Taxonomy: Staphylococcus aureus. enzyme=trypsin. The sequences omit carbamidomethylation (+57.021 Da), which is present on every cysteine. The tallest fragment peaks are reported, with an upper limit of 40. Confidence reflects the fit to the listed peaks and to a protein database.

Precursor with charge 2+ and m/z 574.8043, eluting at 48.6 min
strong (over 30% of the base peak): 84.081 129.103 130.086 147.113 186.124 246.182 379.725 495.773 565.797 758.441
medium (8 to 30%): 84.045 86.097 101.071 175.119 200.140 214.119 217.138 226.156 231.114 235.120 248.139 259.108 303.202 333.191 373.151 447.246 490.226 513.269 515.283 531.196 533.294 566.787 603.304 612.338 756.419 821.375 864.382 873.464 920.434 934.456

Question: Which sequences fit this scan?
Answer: QFDPKTGEVK (confidence 90%)

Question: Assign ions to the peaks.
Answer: 84.045: imm. E-H2O, 84.081: imm. K-NH3, 101.071: a1, 129.103: y1-H2O, 130.086: y1-NH3, 147.113: y1, 226.156: int. PK, 246.182: y2, 248.139: a2, 259.108: b2-NH3, 373.151: b3-H2O, 379.725: y7 2+, 513.269: int. PKTGE, 515.283: y5-H2O, 533.294: y5, 565.797: parent-H2O 2+, 612.338: int. PKTGEV, 758.441: y7, 873.464: y8

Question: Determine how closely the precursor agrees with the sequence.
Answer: That is an error of +5.8 ppm, since the calculated m/z is 574.8009.

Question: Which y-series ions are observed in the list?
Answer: y1, y2, y5, y7 and y8.